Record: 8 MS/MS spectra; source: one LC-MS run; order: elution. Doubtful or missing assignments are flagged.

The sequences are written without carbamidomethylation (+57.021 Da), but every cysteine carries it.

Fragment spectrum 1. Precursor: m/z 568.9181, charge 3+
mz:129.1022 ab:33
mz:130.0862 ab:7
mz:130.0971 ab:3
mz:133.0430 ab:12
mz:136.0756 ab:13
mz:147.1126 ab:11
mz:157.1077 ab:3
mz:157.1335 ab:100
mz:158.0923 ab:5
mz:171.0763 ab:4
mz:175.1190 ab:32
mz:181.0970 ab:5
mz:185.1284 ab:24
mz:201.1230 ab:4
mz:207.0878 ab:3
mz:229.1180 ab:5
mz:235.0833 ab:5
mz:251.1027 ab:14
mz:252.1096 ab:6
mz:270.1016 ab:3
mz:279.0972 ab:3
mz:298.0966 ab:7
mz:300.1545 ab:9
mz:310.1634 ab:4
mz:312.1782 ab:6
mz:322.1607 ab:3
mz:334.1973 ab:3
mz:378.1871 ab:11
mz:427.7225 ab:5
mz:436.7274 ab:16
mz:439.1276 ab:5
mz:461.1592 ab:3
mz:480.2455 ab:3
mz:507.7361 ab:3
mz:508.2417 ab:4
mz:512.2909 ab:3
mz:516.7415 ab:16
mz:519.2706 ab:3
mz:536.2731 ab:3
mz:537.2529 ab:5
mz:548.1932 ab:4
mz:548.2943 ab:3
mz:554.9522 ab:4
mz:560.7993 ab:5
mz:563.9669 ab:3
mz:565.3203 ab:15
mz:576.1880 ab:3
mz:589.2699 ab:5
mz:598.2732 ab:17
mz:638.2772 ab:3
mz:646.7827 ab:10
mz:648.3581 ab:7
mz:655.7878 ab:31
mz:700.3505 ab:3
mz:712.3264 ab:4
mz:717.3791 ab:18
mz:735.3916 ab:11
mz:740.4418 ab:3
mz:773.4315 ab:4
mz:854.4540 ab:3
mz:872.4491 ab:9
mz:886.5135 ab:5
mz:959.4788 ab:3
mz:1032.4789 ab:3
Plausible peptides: unidentified

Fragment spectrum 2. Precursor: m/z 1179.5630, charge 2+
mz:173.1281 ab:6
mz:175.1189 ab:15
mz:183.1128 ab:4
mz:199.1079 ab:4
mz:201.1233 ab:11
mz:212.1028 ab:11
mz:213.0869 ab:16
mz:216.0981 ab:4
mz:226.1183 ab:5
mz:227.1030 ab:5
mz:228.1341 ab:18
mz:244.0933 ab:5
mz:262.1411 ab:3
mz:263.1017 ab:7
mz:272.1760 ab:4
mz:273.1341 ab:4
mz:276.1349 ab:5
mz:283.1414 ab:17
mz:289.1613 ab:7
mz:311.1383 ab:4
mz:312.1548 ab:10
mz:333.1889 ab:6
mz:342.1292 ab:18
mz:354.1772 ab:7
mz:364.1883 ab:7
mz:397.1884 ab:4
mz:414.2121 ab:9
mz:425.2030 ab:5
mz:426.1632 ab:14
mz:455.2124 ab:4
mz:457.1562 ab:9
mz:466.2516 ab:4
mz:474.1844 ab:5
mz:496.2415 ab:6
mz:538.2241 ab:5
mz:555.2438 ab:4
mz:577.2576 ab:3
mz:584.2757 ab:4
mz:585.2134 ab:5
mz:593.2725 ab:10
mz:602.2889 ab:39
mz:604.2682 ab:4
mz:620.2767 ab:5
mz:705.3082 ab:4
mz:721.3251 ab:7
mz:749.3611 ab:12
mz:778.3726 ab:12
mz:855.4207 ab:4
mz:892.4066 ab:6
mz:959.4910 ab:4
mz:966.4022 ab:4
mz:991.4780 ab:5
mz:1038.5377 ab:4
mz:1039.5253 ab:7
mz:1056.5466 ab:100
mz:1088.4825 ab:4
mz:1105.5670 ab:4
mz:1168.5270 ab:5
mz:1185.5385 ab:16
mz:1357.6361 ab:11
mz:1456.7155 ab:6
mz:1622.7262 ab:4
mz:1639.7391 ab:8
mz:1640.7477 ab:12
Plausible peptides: not identified

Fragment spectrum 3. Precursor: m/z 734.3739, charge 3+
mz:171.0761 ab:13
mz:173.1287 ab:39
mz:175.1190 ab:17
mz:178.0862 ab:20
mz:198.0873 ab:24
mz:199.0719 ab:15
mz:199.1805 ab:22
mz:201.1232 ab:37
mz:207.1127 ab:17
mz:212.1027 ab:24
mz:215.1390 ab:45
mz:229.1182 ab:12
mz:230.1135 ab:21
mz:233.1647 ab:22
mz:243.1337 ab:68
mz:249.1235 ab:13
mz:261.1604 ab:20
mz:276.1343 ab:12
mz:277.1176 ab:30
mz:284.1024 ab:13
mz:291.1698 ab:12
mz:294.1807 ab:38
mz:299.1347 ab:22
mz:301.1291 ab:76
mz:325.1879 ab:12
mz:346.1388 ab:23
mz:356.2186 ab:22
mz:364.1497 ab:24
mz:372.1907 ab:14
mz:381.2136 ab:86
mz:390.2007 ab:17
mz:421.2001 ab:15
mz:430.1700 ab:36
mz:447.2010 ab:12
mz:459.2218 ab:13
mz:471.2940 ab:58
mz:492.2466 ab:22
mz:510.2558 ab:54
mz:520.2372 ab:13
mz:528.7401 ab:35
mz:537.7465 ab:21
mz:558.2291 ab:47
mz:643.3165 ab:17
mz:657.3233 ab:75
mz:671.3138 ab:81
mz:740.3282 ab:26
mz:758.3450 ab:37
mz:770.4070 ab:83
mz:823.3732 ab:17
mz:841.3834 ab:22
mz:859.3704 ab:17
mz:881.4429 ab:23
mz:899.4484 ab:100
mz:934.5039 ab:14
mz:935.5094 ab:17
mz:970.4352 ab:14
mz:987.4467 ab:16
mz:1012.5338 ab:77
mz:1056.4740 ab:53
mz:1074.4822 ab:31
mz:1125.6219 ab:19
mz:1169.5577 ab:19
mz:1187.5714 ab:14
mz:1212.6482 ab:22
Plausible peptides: none found

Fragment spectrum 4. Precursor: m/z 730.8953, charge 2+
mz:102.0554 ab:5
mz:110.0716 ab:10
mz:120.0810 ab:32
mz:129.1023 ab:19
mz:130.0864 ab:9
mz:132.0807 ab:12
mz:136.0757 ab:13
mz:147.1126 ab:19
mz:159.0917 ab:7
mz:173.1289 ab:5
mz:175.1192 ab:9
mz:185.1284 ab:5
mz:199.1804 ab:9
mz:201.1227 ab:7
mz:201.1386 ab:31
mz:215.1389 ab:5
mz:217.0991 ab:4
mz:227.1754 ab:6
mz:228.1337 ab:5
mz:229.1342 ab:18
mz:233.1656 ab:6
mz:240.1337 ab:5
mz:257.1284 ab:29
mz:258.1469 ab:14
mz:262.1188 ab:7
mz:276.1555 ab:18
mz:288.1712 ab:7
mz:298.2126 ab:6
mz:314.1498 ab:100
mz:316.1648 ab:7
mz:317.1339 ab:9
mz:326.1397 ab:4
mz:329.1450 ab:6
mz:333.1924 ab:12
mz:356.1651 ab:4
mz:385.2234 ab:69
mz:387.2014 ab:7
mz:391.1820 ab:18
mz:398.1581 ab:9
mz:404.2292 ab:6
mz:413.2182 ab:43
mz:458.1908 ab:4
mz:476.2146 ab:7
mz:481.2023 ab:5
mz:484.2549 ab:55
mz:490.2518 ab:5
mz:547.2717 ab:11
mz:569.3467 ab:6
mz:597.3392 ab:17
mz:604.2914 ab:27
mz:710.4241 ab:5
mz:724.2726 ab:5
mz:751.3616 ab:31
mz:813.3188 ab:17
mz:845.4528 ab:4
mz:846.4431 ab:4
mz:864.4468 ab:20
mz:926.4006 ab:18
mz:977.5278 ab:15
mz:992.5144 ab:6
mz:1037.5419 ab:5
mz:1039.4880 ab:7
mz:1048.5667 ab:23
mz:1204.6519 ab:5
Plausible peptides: no confident match
Several fragments fit a peptide of similar m/z: HEDVCTALLITAFNSLAWK (3+, m/z 730.38): y1 147.1126, y2 333.1924, y3 404.2292, b4 481.2023, b7 813.3188, b8 926.4006, y9 1037.5419, b9 1039.4880

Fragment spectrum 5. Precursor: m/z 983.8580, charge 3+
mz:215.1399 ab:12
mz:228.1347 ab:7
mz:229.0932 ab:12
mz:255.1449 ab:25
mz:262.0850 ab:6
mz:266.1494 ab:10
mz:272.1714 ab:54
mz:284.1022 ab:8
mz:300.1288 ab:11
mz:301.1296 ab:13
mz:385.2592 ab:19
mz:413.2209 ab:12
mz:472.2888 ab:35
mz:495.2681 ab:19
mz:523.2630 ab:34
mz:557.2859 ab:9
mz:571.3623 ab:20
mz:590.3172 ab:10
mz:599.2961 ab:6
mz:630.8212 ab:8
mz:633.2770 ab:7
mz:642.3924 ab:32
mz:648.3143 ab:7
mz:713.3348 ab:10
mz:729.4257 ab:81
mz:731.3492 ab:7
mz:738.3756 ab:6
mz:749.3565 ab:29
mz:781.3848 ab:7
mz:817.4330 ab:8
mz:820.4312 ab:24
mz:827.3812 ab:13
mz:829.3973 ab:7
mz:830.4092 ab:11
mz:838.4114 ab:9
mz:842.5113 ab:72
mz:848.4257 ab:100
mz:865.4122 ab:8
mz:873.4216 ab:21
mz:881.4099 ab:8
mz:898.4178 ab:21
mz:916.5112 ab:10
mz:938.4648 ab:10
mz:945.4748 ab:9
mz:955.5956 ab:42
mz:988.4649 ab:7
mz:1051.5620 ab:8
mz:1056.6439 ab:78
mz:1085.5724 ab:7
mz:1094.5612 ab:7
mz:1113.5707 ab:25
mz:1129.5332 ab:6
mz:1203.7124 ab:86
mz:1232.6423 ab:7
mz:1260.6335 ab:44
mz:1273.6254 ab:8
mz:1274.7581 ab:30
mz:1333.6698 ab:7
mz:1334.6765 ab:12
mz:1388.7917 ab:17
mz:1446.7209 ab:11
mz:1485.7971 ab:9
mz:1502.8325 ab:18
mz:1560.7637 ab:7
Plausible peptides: unassigned

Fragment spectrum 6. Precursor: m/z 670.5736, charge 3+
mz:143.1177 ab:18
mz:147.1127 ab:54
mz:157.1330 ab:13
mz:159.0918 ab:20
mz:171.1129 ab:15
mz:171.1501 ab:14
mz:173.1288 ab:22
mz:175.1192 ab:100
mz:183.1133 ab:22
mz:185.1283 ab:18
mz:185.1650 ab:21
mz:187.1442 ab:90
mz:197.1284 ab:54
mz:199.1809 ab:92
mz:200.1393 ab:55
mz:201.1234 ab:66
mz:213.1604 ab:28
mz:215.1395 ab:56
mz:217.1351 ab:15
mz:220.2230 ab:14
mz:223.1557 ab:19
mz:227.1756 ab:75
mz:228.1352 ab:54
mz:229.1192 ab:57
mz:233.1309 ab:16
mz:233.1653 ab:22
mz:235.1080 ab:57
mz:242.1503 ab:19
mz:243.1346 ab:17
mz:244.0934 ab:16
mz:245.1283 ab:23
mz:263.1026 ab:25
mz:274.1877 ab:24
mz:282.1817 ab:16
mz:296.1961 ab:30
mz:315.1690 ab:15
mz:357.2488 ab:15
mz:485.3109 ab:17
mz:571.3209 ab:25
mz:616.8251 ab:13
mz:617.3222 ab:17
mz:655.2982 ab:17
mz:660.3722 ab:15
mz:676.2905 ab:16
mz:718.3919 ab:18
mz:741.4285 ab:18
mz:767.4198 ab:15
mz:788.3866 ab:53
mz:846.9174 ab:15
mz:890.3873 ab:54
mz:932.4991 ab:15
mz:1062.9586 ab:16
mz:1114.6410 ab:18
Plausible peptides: no peptide assigned

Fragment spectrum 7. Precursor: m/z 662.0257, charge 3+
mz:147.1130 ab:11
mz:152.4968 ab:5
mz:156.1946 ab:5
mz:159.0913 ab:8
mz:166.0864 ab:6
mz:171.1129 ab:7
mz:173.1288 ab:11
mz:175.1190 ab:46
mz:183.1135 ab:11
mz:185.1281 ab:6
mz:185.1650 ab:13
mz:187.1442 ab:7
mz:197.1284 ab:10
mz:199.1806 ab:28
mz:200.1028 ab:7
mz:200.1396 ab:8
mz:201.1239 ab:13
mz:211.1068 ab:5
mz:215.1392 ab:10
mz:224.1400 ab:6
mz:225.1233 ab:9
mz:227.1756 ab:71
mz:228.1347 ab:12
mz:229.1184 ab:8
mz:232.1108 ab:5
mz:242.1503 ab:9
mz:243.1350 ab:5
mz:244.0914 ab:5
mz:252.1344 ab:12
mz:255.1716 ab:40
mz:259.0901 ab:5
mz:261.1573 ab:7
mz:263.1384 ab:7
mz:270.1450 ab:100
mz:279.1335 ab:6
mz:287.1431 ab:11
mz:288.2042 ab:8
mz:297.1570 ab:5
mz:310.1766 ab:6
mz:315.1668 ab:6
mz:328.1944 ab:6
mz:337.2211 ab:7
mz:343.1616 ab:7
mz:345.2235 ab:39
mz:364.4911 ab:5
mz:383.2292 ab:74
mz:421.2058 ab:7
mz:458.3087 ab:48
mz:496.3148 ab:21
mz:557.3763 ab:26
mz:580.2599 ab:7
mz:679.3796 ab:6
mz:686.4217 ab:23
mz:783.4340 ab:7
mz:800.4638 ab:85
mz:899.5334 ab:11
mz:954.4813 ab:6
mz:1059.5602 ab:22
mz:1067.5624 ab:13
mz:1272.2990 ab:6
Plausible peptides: no reliable match

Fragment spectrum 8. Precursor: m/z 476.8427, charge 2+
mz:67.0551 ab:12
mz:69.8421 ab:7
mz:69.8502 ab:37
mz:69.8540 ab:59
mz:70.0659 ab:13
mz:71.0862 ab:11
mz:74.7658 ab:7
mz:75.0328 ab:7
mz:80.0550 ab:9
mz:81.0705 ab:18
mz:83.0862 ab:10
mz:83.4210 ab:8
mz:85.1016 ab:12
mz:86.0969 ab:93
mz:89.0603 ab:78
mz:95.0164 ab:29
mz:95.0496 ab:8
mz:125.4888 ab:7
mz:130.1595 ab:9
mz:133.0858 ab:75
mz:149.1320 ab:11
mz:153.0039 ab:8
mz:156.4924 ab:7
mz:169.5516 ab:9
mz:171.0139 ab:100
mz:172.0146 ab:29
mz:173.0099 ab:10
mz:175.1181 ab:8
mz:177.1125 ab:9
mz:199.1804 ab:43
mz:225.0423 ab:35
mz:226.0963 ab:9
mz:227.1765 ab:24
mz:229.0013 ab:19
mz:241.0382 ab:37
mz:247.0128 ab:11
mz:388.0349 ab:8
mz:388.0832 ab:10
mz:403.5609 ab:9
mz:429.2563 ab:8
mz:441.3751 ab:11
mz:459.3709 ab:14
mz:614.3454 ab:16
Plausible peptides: unassigned

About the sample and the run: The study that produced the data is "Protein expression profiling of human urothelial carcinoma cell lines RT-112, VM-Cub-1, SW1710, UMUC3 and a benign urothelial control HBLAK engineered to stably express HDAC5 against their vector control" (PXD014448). The specimen is from Homo sapiens. Experimental condition: strain: UM-UC-3; material: cultured cells; genotype: empty vector control; health: urothelial carcinoma; medium: DMEM GlutaMAX with 10% fetal calf serum. Enzymatic digestion was performed using trypsin. Fragmentation: HCD; instrument: Q Exactive.